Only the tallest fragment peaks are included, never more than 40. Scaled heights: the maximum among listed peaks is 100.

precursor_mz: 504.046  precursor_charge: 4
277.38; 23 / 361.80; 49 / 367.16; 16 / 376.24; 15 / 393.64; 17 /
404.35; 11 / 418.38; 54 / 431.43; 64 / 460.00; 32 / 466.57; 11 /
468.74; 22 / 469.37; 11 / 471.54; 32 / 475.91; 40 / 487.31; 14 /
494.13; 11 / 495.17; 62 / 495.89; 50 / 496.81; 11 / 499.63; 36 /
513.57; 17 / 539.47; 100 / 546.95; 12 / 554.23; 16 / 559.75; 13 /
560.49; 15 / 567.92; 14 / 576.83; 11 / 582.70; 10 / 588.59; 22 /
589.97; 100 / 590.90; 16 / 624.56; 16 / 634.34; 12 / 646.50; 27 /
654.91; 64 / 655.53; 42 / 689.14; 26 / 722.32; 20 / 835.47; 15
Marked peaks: 539.47 (y5++) | 589.97 (y6++) | 431.43 (y7+++ or y3++) | 418.38 (b7++) | 495.89 (y4++) | 361.80 (b6++) | 499.63 (precursor-H2O++++) | 646.50 (y7++) | 468.74 (b8++) | 588.59 (y11+++) | 722.32 (b6) | 554.23 (b4) | 835.47 (b7) | 376.24 (y1) | 567.92 (b10-H2O++) | 634.34 (b5-NH3 or y12+++) | 546.95 (b12+++) | 576.83 (b10++)
Call: [+42.0106]-AHRFPALTSEQK[+229.1629]K[+229.1629]
Probability: 99%
Mods: acetylation on the N-terminus, a TMT 6/10/11-plex tag on K12 and a TMT 6/10/11-plex tag on K13
Matched intensity: 55%
Protein match: Fructose-bisphosphate aldolase B (Aldob, P00884)
Residues: 2-14
Neutral mass: 2012.155 Da
Order not shown by the fragments: A1-H2, R3-F4, P5-A6, Q11-K12

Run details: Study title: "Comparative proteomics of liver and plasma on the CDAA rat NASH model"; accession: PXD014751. The sample derives from Rattus norvegicus. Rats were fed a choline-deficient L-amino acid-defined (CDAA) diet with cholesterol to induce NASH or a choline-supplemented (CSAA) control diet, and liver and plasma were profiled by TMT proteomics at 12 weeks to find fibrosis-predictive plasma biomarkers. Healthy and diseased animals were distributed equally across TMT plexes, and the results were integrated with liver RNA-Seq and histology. Recorded for this sample: strain: Han Wistar (RjHan:WI); time: 12 weeks on diet; diet: CDAA and CSAA animals mixed in one TMT plex. Cleaved with trypsin. Instrument and fragmentation method: Orbitrap Fusion Lumos, CID. Fragment tolerance: 0.5 m/z.